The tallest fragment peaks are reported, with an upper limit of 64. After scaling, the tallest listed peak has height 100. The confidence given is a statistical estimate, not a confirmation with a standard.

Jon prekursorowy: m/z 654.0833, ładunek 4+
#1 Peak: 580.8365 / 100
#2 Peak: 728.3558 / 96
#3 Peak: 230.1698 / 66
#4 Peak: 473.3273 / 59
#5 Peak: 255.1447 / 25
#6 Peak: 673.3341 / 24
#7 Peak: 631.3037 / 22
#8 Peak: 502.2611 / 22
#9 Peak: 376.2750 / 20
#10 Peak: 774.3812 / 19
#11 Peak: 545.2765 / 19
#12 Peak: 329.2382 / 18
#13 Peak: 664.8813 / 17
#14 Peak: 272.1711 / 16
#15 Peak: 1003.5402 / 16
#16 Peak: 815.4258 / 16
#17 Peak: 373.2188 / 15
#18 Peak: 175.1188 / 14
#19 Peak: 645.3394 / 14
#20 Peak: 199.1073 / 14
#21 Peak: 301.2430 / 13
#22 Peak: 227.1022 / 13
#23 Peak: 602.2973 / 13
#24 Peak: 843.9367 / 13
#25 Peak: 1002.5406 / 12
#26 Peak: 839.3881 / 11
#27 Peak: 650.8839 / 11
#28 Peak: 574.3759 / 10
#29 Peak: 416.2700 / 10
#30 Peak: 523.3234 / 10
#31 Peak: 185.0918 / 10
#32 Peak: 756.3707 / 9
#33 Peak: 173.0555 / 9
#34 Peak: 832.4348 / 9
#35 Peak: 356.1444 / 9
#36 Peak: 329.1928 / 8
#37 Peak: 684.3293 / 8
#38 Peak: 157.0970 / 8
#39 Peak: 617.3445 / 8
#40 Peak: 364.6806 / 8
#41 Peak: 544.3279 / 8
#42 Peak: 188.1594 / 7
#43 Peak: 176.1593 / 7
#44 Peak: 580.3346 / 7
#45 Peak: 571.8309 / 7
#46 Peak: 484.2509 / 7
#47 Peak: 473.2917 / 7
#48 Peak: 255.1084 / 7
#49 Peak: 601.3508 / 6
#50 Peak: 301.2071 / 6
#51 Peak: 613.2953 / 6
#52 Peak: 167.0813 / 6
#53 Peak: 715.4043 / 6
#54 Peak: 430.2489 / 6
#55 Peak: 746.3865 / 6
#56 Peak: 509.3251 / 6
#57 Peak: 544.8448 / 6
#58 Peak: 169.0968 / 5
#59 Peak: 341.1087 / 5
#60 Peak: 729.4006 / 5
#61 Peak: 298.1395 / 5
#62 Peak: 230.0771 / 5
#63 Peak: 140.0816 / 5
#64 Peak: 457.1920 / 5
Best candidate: [+229.1629]-VSQGSK[+229.1629]DPAEGDGAQPEETPR
Est. probability: 0.99
Mods: a TMT 6/10/11-plex tag on the N-terminus and a TMT 6/10/11-plex tag on K6 | Monoisotopic mass: 2612.3084 Da | Precursor error: -1.6 ppm | Cleavages seen: 16 of 20 | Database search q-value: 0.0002 | Measured neutral mass: 2612.304 Da | Residues whose order the peaks leave open: S5-K6, P8-A9, G11-D12, A14-Q15
Peak annotations: 175.1188 y1 +R, 272.1711 y2 +P, 373.2188 y3 +T, 502.2611 y4 +E, 631.3037 y5 +E, 728.3558 y6 +P, 364.6806 y6(2+), 329.2382 b1 +[+229.1629]-V, 416.2700 b2 +S, 544.3279 b3 +Q, 601.3508 b4 +G, 523.3234 b6(2+) +SK[+229.1629], 580.8365 b7(2+) +D, 664.8813 b9(2+) +PA, 729.4006 b10(2+) +E, 815.4258 b12(2+) +GD, 843.9367 b13(2+) +G, 255.1447 y2-NH3, 484.2509 y4-H2O, 613.2953 y5-H2O, 839.3881 y7-NH3, 571.8309 b7-H2O(2+), 301.2430 a1, 169.0968 PA internal, 173.0555 GD internal, 199.1073 TP internal, 227.1022 PE internal, 230.0771 GDG internal, 298.1395 PAE internal, 356.1444 PEE internal, 457.1920 PEET internal, 473.2917 K[+229.1629]D internal, 617.3445 GSK[+229.1629]D internal, 230.1698 whole tag

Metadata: Biological source: Homo sapiens. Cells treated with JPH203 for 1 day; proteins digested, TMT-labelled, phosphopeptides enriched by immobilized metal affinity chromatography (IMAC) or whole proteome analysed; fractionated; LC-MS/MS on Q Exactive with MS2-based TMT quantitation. Experimental condition: strain: KKU-100; material: biliary tract cancer cells; extract: whole proteome. For digestion, trypsin was used. Spectra from Q Exactive.